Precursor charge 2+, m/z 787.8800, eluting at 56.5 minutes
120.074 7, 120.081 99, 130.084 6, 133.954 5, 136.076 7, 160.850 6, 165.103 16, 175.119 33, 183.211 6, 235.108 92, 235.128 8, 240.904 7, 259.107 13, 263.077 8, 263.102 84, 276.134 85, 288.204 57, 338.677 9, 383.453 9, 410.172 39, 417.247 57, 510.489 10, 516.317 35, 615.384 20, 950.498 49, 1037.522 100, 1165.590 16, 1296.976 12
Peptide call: DFFQSYGN[+0.9840]VVELR 99%
Molecular formula: C72H103N17O23; Precursor error: +2.6 ppm; Bonds covered: 9 of 12; Protein's organism: Homo sapiens; Neutral mass: 1573.745 Da
Assigned peaks:
120.081: imm. F
136.076: imm. Y
175.119: y1
235.108: a2
263.102: b2
276.134: int. FQ
288.204: y2
410.172: b3
417.247: y3
516.317: y4
615.384: y5
950.498: y8
1037.522: y9
1165.590: y10

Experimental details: The sample originates from Homo sapiens. Enzyme: trypsin. Fragmentation type: HCD.